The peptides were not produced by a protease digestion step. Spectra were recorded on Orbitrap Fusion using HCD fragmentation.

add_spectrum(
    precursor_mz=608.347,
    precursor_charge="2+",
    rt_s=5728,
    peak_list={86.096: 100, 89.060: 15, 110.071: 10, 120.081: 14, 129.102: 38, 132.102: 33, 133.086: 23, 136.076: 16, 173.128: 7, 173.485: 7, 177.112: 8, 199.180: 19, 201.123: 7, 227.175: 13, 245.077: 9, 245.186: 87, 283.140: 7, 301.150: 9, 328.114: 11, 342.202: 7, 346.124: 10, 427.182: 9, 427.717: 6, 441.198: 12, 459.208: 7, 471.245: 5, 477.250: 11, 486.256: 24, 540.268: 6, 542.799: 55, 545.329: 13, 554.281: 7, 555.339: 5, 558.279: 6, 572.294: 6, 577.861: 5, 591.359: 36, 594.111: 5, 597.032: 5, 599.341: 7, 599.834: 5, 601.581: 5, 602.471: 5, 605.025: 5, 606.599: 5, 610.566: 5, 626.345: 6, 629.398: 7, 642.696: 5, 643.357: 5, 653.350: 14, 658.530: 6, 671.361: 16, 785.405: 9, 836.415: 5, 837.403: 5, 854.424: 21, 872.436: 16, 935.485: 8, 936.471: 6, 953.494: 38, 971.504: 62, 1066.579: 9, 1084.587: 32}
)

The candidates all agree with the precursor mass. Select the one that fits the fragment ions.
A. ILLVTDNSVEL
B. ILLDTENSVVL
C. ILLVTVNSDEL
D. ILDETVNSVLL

Choice D (ILDETVNSVLL). b and y ions with a match: 3 for A, 3 for B, 3 for C and 12 for D.

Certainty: secure, 99%
Ions assigned:
86.096,L/I immonium
132.102,y1
173.128,internal TV-28
199.180,a2
201.123,internal TV
227.175,b2
245.077,internal DE
245.186,y2
283.140,internal VNS-18
301.150,internal VNS
328.114,internal DET-18
342.202,b3
346.124,internal DET
459.208,internal LDET
471.245,b4
545.329,y5
554.281,b5-18
572.294,b5
599.341,prec-18^2+
599.834,prec-17^2+
653.350,b6-18
671.361,b6
785.405,b7
854.424,b8-18
872.436,b8
953.494,b9-18
971.504,b9
1066.579,b10-18
1084.587,b10